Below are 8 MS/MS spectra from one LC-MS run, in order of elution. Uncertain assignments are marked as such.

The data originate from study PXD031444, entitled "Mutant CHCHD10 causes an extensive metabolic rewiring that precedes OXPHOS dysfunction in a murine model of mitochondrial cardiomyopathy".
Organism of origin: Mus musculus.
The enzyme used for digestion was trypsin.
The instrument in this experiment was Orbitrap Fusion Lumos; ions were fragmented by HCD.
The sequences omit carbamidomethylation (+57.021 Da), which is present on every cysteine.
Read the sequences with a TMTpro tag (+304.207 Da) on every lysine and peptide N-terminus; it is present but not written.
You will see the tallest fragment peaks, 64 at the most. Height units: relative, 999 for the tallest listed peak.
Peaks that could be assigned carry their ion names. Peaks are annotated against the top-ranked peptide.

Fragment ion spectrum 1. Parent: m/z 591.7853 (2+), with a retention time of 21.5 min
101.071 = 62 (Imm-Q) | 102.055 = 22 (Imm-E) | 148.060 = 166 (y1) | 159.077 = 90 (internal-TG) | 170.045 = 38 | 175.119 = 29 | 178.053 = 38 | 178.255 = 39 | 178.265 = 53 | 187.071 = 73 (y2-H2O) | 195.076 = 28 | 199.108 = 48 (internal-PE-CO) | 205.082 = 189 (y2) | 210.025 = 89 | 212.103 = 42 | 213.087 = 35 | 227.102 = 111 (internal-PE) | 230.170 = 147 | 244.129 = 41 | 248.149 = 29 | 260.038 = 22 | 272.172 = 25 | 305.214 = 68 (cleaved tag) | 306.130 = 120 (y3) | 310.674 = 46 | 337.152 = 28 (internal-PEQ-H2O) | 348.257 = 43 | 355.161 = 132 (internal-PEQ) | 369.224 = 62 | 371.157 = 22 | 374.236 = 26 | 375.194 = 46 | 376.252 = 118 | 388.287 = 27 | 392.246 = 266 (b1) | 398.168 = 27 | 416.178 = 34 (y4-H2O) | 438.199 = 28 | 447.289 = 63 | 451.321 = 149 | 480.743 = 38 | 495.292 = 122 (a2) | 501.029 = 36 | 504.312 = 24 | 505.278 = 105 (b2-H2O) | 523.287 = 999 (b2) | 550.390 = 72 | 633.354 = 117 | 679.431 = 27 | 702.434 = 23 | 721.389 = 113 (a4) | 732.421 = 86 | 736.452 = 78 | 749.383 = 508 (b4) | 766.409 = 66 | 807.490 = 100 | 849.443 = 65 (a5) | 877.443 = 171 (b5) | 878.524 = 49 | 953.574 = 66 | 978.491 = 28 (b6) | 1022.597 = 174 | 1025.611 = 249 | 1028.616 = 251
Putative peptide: SMPEQTGE
Confidence in the match: confident, 99%
Error: +0.1 ppm; Matched intensity: 56%; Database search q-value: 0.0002; Protein: Large ribosomal subunit protein eL30 (Rpl30, P62889); Position in protein: 107-114; Organism: Mus musculus

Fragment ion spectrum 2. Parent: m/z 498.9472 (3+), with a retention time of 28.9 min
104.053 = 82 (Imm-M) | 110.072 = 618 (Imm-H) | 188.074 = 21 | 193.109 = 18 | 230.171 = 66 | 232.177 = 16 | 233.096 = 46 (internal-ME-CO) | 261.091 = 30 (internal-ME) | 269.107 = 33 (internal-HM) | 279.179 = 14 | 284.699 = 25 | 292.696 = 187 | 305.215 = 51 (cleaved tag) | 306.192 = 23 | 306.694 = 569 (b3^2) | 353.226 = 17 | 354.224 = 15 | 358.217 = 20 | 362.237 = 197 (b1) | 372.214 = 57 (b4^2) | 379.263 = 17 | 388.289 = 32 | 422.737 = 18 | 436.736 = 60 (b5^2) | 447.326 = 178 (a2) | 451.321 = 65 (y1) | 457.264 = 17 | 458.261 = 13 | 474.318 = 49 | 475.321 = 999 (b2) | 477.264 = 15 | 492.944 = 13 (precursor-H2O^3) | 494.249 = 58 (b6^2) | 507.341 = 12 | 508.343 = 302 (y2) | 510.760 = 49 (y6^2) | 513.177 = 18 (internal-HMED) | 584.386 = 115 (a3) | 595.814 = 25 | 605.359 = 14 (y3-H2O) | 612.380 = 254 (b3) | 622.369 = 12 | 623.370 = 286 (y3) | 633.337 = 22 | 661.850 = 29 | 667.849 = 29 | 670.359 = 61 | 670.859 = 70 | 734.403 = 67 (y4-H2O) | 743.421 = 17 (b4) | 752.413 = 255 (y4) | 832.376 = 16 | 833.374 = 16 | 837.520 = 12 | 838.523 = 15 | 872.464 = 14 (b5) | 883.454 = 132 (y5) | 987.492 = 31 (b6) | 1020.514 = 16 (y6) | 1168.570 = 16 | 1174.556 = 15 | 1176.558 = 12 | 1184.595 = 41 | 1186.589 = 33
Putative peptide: GLHMEDGK
Confidence in the match: confident, 99%
Error: +2.7 ppm; Matched intensity: 82%; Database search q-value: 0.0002; Protein: Large ribosomal subunit protein uL3-like (Rpl3l, E9PWZ3); Position in protein: 290-297; Organism: Mus musculus

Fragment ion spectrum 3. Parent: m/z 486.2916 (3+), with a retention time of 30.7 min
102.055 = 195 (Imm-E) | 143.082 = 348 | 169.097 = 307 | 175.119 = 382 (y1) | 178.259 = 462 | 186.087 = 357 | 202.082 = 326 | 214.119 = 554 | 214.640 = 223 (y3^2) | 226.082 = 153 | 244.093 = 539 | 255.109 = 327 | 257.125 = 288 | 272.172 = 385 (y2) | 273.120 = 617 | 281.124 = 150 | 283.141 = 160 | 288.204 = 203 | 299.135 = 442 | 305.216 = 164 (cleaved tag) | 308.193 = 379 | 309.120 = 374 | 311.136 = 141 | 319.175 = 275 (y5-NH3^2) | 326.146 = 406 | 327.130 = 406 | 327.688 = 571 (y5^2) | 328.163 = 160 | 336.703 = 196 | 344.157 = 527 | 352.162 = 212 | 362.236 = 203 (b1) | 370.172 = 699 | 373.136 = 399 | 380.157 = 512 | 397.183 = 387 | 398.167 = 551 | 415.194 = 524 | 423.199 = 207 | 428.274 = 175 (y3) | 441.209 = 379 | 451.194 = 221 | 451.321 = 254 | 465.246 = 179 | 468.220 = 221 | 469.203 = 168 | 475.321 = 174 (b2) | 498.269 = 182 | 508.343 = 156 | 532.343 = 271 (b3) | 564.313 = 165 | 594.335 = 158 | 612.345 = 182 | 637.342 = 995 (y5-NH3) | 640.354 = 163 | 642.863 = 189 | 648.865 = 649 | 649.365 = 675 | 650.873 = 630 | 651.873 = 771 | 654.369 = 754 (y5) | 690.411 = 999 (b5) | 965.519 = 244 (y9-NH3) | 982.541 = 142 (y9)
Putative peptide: GLGTGLPERPR
Confidence in the match: confident, 99%
Error: +3.2 ppm; Matched intensity: 27%; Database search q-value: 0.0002; Protein: Junctophilin-2 (Jph2, Q9ET78); Position in protein: 450-460; Organism: Mus musculus

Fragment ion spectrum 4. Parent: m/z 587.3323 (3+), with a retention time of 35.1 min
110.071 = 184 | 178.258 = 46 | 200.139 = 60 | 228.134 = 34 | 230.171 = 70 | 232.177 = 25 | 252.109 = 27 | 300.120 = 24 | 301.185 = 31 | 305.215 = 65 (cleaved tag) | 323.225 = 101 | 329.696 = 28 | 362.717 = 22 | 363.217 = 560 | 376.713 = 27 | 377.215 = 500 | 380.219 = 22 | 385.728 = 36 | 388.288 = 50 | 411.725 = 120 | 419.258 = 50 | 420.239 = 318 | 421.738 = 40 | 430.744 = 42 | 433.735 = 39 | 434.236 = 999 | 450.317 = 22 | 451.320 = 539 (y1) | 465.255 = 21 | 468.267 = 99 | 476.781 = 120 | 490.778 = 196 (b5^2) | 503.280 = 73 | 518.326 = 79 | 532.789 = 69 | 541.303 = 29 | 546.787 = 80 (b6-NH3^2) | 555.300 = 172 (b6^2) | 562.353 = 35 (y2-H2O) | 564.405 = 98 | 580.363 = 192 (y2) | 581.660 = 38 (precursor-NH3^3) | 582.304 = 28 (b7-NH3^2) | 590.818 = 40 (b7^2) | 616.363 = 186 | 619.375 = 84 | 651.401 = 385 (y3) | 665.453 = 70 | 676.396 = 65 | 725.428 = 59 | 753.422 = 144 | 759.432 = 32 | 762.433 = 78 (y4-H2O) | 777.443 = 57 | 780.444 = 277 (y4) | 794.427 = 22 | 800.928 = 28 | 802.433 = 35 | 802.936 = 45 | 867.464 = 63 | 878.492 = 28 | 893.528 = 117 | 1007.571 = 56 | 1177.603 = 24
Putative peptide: QRYLDEAEK
Confidence in the match: possible, 60%
Apparently also in the isolation window: NVTGTTSETIK/3 at m/z 587.01, with b2 = 518.326, y2 = 564.405, b3 = 619.375, y3 = 665.453, b4 = 676.396, b5 = 777.443, b6 = 878.492

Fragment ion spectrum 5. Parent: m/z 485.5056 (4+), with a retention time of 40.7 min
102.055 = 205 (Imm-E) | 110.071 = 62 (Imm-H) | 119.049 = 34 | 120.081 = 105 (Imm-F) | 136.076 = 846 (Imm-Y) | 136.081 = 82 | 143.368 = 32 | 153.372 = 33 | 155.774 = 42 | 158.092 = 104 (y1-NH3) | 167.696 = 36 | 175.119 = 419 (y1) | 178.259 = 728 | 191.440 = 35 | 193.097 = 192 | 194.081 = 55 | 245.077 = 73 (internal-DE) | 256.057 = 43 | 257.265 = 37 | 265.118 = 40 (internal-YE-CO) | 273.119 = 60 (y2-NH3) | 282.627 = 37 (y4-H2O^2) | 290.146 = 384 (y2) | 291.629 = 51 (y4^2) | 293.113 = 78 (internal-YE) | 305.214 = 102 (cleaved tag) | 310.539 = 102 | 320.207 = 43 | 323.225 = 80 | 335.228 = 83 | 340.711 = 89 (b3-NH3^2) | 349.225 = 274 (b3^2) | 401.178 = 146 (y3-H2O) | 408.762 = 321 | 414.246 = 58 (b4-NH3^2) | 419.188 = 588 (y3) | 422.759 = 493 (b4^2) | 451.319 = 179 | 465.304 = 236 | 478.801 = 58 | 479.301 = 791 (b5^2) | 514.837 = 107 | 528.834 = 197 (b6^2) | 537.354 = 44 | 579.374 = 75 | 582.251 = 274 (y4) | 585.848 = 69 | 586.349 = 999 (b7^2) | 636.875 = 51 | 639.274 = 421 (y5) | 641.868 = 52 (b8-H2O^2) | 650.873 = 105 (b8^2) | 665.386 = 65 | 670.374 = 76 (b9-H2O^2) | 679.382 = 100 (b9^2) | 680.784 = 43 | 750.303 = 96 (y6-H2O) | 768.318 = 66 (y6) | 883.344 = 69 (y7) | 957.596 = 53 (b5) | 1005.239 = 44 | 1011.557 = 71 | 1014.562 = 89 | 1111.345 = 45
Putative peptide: RVHFLVDEGYEDR
Confidence in the match: confident, 99%
Error: +0.7 ppm; Matched intensity: 70%; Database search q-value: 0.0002; Protein: N-acetyltaurine hydrolase (Pter, Q60866); Position in protein: 280-292; Organism: Mus musculus

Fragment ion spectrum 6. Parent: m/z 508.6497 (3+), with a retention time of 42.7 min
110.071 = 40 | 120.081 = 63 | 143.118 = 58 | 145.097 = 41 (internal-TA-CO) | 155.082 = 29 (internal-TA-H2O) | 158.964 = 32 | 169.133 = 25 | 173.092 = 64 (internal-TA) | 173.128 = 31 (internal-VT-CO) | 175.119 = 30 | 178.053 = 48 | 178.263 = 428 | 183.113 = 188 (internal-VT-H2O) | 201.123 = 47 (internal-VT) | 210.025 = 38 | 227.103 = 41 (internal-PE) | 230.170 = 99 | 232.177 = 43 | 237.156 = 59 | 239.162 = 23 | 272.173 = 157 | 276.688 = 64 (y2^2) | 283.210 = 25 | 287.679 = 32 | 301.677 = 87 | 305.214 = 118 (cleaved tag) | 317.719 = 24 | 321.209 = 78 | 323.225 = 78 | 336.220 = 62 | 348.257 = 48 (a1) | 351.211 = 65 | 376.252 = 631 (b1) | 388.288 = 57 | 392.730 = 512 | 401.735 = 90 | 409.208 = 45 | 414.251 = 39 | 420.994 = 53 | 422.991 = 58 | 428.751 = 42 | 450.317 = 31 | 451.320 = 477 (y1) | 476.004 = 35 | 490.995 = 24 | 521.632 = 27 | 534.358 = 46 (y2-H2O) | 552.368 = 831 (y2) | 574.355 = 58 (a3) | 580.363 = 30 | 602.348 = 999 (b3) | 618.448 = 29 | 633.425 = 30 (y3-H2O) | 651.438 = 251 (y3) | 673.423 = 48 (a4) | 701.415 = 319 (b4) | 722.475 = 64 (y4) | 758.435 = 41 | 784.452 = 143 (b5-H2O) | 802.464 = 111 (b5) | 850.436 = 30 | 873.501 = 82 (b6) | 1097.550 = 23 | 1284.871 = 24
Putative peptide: APEVTAVTK
Confidence in the match: confident, 99%
Error: +3.7 ppm; Matched intensity: 63%; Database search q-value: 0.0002; Protein: Titin (Ttn, A2ASS6); Position in protein: 24531-24539; Organism: Mus musculus

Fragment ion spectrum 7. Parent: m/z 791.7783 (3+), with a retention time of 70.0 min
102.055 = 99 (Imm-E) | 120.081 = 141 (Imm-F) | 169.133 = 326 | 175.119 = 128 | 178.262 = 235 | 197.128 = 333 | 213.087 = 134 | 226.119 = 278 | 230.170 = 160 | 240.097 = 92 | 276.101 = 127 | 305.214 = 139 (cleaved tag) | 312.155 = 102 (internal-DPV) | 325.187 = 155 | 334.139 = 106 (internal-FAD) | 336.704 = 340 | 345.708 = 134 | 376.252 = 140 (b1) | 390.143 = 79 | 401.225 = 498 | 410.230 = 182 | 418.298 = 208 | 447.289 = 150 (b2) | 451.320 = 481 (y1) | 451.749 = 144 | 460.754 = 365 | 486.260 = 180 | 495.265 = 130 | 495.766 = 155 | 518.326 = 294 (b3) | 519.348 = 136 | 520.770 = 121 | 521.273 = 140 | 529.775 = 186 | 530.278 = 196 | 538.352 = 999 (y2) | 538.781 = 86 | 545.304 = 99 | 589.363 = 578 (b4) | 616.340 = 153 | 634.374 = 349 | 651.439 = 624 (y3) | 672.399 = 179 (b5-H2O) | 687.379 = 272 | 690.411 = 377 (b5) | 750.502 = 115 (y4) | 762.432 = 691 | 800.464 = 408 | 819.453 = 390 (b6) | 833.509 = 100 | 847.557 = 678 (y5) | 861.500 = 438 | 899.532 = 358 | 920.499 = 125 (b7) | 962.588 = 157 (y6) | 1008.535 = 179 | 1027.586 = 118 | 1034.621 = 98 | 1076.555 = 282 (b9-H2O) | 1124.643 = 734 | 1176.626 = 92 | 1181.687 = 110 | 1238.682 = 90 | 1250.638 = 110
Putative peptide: AAAATETSSVFADPVISK
Confidence in the match: confident, 99%
Error: +2.0 ppm; Matched intensity: 39%; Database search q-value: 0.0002; Protein: Small ribosomal subunit protein uS7m (Mrps7, Q80X85); Position in protein: 76-93; Organism: Mus musculus
Apparently also in the isolation window: LTDQVM[Oxidation]QNPQVLAALQER/3 at m/z 792.10, with y1 = 175.119, b2 = 519.348, y4 = 545.304, y5 = 616.340, b3 = 634.374, y6 = 687.379, b4 = 762.432, y7 = 800.464, b5 = 861.500, y8 = 899.532, b6 = 1008.535, y9 = 1027.586, y10 = 1124.643, y11 = 1238.682, b8 = 1250.638

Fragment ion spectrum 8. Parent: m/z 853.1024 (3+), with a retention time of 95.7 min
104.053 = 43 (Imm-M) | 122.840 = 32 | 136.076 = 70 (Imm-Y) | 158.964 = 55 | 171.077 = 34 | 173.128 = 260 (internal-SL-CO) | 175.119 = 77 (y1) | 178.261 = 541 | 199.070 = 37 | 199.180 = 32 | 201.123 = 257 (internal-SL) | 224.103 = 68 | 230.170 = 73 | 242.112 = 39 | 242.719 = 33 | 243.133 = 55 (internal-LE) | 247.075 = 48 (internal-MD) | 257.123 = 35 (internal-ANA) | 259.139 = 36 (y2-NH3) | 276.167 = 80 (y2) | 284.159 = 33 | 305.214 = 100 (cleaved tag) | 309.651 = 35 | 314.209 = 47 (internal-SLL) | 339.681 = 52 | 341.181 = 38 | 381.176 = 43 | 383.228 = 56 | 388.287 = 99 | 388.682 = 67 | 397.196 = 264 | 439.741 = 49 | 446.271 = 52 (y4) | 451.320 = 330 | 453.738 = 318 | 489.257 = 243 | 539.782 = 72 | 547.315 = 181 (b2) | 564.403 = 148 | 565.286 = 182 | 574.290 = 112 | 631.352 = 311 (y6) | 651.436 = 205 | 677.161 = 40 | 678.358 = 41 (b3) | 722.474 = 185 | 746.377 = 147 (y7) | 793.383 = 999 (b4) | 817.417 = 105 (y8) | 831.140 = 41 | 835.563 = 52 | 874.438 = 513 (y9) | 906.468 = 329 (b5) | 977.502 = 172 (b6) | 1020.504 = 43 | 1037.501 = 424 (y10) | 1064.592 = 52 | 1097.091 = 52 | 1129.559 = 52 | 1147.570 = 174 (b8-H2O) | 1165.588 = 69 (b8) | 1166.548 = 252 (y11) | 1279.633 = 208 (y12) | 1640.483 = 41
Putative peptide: NQMDIATSLLEYGADANAVTR
Confidence in the match: confident, 99%
Error: +1.5 ppm; Matched intensity: 57%; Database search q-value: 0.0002; Protein: Ankyrin-3 (Ank3, G5E8K5); Position in protein: 625-645; Organism: Mus musculus